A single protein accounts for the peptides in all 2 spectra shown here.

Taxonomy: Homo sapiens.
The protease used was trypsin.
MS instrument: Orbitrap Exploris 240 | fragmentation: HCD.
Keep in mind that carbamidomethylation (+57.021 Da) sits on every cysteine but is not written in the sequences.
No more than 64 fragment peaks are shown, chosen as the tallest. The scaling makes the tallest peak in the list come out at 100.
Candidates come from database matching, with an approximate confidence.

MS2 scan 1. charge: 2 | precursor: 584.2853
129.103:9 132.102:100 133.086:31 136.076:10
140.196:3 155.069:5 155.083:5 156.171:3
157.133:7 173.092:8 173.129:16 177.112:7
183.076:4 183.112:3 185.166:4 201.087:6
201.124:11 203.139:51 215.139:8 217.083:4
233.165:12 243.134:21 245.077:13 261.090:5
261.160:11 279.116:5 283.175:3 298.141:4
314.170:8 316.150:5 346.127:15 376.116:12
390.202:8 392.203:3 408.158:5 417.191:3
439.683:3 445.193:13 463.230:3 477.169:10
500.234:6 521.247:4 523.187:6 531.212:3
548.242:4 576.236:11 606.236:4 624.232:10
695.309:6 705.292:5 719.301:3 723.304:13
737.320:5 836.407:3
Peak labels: y1 = 132.102 | int. EA-28 = 173.092 | a2 = 173.129 | int. EA-18 = 183.076 | b2-18 = 183.112 | int. EA = 201.087 | b2 = 201.124 | y2 = 203.139 | int. LE-28 = 215.139 | int. TD = 217.083 | int. FL-28 = 233.165 | int. LE = 243.134 | int. DE = 245.077 | int. EM = 261.090 | int. FL = 261.160 | int. MF = 279.116 | b3-18 = 298.141 | y3-18 = 314.170 | b3 = 316.150 | int. TDE = 346.127 | int. DEM = 376.116 | int. FLE = 390.202 | int. MFL = 392.203 | int. EMF = 408.158 | b4 = 445.193 | int. TDEM = 477.169 | int. EMFL = 521.247 | int. DEMF = 523.187 | a5 = 548.242 | b5 = 576.236 | a6 = 695.309 | b6-18 = 705.292 | b6 = 723.304
ID: VTDEMFLEAL - very high

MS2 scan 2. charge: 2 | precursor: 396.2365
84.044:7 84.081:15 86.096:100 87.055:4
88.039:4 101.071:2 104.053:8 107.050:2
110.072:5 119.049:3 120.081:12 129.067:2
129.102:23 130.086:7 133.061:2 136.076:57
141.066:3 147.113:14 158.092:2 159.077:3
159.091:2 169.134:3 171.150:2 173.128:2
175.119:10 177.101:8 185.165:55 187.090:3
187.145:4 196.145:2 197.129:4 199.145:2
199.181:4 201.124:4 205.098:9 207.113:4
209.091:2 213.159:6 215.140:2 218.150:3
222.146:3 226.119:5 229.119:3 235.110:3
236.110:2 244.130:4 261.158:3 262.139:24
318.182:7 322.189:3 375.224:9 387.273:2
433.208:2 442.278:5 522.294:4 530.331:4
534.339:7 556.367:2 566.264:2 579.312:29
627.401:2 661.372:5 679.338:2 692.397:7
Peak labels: imm. K-17 = 84.081 | imm. L/I = 86.096 | imm. D = 88.039 | imm. F = 120.081 | y1-18 = 129.102 | y1-17 = 130.086 | y1 = 147.113 | int. GF-28 = 177.101 | a2 = 185.165 | int. ID-28 = 201.124 | int. GF = 205.098 | b2 = 213.159 | int. ID = 229.119 | y2-18 = 244.130 | int. FI = 261.158 | y2 = 262.139 | int. IGF = 318.182 | y3 = 375.224 | int. GFID = 433.208 | y4 = 522.294 | b5 = 530.331 | y5 = 579.312 | y6 = 692.397
ID: VIGFIDK - very high

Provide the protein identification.
Unconventional myosin-Id (MYO1D, O94832).

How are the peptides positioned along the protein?
VTDEMFLEAL (466-475), VIGFIDK (516-522).

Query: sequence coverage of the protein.
17/1006 residues (2%).